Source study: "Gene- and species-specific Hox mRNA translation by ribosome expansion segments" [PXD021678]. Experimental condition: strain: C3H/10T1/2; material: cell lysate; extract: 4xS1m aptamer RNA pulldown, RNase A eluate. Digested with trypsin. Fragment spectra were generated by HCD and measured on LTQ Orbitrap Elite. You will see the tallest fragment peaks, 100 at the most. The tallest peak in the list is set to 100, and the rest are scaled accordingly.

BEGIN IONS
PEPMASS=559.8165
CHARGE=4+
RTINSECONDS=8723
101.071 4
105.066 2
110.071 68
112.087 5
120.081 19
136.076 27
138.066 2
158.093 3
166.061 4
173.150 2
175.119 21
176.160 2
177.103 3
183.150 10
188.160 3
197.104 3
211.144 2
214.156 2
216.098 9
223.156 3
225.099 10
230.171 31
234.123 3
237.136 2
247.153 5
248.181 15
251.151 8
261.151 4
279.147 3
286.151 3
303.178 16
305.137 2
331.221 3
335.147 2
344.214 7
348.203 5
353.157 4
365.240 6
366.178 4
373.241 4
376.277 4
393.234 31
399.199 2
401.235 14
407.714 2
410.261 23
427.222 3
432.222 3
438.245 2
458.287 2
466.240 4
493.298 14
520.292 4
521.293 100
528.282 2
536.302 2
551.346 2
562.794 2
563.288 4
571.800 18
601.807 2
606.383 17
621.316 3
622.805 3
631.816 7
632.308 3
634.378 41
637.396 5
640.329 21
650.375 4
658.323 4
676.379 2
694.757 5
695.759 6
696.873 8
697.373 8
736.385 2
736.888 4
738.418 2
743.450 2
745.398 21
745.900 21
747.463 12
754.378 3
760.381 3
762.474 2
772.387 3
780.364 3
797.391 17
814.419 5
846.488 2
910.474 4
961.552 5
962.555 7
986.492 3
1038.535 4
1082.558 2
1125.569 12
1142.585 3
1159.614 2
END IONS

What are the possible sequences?
1. [TMT6plex]-YQILPLHSQIPREEQR (prob. 99%)

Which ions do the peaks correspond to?
b2+ (521.293), imm. H (110.071), b3+ (634.378), intact tag (230.171), b1+ (393.234), imm. Y (136.076), y12++ isotope (745.900), y10++ (640.329), y1+ (175.119), y12++ (745.398), y9++ (571.800), y6-NH3+ (797.391), a3+ (606.383), y2+ (303.178), a2+ (493.298), b4+ (747.463), y9-NH3+ (1125.569), int. LP-CO (183.150), int. HS (225.099), int. SQ (216.098), y11++ isotope (697.373), y11++ (696.873), int. LH (251.151), y10-NH3++ (631.816), a1+ (365.240), int. PLH (348.203), imm. R-NH3 (112.087), y6+ (814.419), y7-NH3+ (910.474), imm. Q (101.071), int. HSQ (353.157), int. LHSQ (466.240), y12-NH3++ (736.888), y9-NH3++ (563.288), y8-NH3+ (1038.535), y10+++ (427.222), y3+ (432.222), int. LH-CO (223.156), y1-NH3+ (158.093), int. HS-CO (197.104), y9+ (1142.585), y2-NH3+ (286.151), int. LP (211.144), y6++ (407.714), int. HSQ-H2O (335.147), int. PLHSQI (676.379), y8++ (528.282), y9-H2O++ (562.794), y6-NH3++ (399.199)

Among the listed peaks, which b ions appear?
b1, b2, b3 and b4.

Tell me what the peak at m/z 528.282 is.
The peak at m/z 528.282 comes from y8++, that is, the last 8 residues (QIPREEQR), charge 2+.